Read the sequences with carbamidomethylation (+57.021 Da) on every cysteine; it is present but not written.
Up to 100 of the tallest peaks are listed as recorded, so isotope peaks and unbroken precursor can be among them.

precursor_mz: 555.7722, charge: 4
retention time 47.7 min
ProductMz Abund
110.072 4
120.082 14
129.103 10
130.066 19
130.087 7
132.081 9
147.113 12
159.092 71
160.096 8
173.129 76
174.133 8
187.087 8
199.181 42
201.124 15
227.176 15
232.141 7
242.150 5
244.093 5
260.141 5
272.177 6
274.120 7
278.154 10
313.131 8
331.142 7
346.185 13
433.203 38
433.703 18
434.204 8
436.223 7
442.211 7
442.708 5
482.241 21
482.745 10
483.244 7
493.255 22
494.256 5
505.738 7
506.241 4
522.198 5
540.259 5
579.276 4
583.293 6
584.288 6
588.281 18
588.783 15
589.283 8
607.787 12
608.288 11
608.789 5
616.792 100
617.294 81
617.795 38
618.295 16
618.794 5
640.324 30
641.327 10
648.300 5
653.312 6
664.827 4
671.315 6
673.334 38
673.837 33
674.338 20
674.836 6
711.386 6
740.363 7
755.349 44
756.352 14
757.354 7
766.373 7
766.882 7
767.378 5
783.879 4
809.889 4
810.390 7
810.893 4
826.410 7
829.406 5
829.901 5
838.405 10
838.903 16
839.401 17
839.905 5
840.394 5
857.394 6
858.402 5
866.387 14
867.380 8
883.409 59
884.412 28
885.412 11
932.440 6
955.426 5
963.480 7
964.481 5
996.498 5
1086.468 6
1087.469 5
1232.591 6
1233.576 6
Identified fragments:
* 147.113 = y1
* 278.154 = y2
* 436.223 = y4
* 583.293 = y5
* 711.386 = y6
* 826.410 = y7
* 963.480 = y8
* 482.241 = y8^2
* 588.281 = y10^2
* 616.792 = y11^2
* 673.334 = y12^2
* 766.373 = y13^2
* 809.889 = y14^2
* 540.259 = y14^3
* 838.405 = y15^2
* 505.738 = y18^4
* 201.124 = b2
* 755.349 = b14^2
* 129.103 = y1-H2O
* 130.087 = y1-NH3
* 260.141 = y2-H2O
* 579.276 = y10-H2O^2
* 607.787 = y11-H2O^2
* 664.827 = y12-NH3^2
* 584.288 = b6-H2O
* 671.315 = b7-H2O
* 857.394 = b8-H2O
* 810.390 = b15-H2O^2
* 173.129 = a2
* 274.120 = internal SW
* 313.131 = internal WGS-H2O
* 331.142 = internal WGS
* 110.072 = imm. H
* 120.082 = imm. F
* 159.092 = imm. W
* 160.096 = imm. W+i
* 174.133 = a2+i
* 482.745 = y8^2+i
* 483.244 = y8^2+2i
* 588.783 = y10^2+i
* 589.283 = y10^2+2i
* 608.288 = y11-H2O^2+i
* 608.789 = y11-H2O^2+2i
* 617.294 = y11^2+i
* 617.795 = y11^2+2i
* 618.295 = y11^2+3i
* 673.837 = y12^2+i
* 674.338 = y12^2+2i
* 674.836 = y12^2+3i
* 810.893 = b15-H2O^2+i
* 838.903 = y15^2+i
* 839.401 = y15^2+2i
* 839.905 = y15^2+3i
* 858.402 = b8-H2O+i
* 964.481 = y8+i
Best match: SLGTWGSWIGPDHDKFSAMK (confidence 0.99)
Mods: none | Calculated mass: 2219.0470 Da | Error: +5.7 ppm | Intensity explained: 63% | Bonds covered: 14 of 19 | Source protein: Glucosidase 2 subunit beta (PRKCSH, P14314) | Precursor neutral mass: 2219.060 Da | Order not fixed by the main ion series: S1-L2, G3-W5, P11-D12, S17-A18

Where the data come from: The sample comes from Homo sapiens. Peptides were fragmented with HCD.